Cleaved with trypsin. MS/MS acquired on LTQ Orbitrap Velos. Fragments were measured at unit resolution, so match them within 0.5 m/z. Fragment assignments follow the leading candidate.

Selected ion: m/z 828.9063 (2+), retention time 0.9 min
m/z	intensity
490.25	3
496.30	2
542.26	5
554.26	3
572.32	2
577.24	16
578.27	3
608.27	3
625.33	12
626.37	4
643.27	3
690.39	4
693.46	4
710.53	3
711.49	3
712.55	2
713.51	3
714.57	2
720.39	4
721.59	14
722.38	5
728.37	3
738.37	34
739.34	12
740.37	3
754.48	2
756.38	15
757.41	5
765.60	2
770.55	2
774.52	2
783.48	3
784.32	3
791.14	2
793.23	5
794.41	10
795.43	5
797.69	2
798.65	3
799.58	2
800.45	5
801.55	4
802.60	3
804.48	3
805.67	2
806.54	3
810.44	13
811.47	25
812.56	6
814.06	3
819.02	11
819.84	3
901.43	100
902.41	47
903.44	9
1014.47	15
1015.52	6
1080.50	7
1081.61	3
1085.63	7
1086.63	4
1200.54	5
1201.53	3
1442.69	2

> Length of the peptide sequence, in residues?
It contains 16 residues.

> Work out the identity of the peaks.
y4+: 490.25
b6-H2O+: 554.26
b6+: 572.32
y5+: 577.24
y5+ isotope: 578.27
b7-H2O+: 625.33
b7+: 643.27
y6+: 690.39
a8+: 728.37
b8-H2O+: 738.37
b8+: 756.38
b8+ isotope: 757.41
y7+: 804.48
y8+: 901.43
y8+ isotope: 902.41
y9+: 1014.47
y9+ isotope: 1015.52
b11+: 1080.50
b11+ isotope: 1081.61
y10+: 1085.63
y10+ isotope: 1086.63
y11+: 1200.54
y11+ isotope: 1201.53
y14+: 1442.69

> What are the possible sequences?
{"TIGGQDALPNISDAER": "secure, 99%"}

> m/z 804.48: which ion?
The ion y7+ gives the peak at m/z 804.48; it corresponds to the last 7 residues (NISDAER), charge 1+.

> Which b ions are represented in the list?
b6, b7, b8 and b11.

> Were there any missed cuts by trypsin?
None present.

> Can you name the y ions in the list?
y4, y5, y6, y7, y8, y9, y10, y11 and y14.